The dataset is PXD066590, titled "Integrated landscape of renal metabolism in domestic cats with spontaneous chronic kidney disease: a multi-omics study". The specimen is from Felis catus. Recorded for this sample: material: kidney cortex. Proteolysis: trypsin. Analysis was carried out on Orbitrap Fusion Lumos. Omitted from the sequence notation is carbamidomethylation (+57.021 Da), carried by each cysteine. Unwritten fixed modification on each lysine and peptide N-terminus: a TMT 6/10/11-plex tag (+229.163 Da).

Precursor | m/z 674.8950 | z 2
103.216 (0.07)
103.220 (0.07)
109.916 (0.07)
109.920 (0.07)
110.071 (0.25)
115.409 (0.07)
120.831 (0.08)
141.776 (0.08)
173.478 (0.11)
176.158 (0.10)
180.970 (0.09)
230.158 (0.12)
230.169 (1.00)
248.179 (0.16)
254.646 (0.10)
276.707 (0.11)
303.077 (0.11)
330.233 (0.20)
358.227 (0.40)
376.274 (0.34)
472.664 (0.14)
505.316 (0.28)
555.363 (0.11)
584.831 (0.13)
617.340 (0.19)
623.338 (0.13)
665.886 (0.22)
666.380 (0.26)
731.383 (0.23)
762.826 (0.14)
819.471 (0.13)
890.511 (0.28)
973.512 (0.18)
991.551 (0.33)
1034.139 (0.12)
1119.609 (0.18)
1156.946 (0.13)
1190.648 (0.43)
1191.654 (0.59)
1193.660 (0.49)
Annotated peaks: cleaved tag at 230.169; a1 at 330.233; b1 at 358.227; y1 at 376.274; y2 at 505.316; b4 at 617.340; parent-H2O++ at 665.886; parent-NH3++ at 666.380; b5 at 731.383; y5 at 819.471; y6 at 890.511; b7 at 973.512; y7 at 991.551
Best match: QTASNLEK (very high)
PTMs: only the fixed ones; Elemental formula: C52[13C]8H103N13[15N]2O19; Calculated mass: 1347.7764 Da; Precursor mass error: -0.7 ppm; Bonds covered: 7 of 7; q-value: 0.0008; Protein: Myosin-9 (MYH9, A0ABI7YXZ1); Order not shown by the fragments: none